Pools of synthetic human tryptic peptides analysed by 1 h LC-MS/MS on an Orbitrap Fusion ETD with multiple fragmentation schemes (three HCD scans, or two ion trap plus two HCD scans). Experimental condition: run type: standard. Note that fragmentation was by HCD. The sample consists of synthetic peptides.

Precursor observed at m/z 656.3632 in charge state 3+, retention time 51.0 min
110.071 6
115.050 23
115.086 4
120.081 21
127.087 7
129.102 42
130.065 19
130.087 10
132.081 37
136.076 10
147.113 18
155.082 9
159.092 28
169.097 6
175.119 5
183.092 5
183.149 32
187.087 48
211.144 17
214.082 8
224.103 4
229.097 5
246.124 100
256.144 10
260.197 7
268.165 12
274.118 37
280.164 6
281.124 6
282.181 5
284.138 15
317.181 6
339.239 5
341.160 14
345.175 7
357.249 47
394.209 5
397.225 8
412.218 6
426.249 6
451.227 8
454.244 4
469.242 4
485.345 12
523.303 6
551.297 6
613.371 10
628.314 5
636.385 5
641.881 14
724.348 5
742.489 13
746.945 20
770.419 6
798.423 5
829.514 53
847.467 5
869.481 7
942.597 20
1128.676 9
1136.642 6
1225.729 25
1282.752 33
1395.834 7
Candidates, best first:
1. SWGGSPLGPWLSSGLKPLK | secure
Formula: C93H143N23O24; Monoisotopic mass: 1966.0676 Da; Mass error: +0.1 ppm; Bond coverage: 13 of 18
Explained peaks: 147.113 -> y1, 260.197 -> y2, 357.249 -> y3, 485.345 -> y4, 742.489 -> y7, 829.514 -> y8, 942.597 -> y9, 1128.676 -> y10, 1225.729 -> y11, 613.371 -> y11 2+, 1282.752 -> y12, 641.881 -> y12 2+, 1395.834 -> y13, 746.945 -> y14 2+, 274.118 -> b2, 129.102 -> y1-H2O, 130.087 -> y1-NH3, 339.239 -> y3-H2O, 246.124 -> a2, 115.050 -> int GG, 127.087 -> int GP-CO, 155.082 -> int GP, 183.149 -> int PL-CO, 211.144 -> int PL, 256.144 -> int PW-CO, 268.165 -> int PLG, 284.138 -> int PW, 341.160 -> int GPW, 345.175 -> int LSSG, 397.225 -> int PWL, 454.244 -> int LGPW, 551.297 -> int PLGPW, 159.092 -> imm. W